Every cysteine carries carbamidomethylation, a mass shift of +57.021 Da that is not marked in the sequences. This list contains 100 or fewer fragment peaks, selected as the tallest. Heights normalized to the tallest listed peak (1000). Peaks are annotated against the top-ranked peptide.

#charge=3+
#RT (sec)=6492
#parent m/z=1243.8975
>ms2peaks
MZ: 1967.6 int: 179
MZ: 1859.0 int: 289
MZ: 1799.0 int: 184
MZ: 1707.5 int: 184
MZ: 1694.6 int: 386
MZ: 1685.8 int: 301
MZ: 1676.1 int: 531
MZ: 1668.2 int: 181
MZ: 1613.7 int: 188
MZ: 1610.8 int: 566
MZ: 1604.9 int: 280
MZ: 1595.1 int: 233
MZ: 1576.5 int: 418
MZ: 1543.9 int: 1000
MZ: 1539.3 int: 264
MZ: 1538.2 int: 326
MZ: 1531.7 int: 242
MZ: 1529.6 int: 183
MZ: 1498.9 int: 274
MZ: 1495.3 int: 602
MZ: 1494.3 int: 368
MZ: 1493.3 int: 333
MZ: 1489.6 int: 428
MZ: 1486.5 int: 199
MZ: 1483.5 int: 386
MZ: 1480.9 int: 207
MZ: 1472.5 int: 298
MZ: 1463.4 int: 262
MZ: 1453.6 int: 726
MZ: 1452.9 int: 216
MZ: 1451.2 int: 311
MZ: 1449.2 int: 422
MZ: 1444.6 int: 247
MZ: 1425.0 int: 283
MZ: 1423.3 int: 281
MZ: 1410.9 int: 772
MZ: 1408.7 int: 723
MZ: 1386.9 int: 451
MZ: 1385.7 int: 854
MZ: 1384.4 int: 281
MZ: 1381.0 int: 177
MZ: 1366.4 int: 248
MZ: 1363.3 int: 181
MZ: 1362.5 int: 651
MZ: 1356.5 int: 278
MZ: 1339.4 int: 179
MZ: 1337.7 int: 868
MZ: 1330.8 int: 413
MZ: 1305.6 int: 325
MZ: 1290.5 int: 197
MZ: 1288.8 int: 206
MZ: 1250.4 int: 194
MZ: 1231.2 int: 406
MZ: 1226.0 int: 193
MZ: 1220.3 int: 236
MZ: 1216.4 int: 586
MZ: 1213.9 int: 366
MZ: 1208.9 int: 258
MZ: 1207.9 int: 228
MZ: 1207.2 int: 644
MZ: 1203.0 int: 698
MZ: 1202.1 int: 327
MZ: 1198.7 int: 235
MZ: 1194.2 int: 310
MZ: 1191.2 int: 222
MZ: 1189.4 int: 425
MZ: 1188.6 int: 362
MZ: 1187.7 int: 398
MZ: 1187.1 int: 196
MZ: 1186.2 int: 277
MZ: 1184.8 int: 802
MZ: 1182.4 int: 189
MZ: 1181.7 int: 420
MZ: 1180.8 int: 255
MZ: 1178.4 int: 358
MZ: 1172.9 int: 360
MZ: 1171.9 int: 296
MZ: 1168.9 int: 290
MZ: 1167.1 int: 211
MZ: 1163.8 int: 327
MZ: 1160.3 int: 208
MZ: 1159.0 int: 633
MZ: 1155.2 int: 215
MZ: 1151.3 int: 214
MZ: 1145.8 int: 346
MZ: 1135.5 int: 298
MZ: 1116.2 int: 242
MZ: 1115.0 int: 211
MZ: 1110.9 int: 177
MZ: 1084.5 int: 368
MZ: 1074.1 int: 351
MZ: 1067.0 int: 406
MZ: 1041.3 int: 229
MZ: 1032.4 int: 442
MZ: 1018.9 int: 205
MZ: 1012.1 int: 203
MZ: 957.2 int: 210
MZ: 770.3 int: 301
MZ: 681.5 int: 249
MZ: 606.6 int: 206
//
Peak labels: no assignments
Peptide call: no confident match
Observed mass: 3728.671 Da

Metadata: Digestion of the proteins employed trypsin. Ion dissociation was performed by CID. Expect fragment mass errors of up to 0.5 m/z.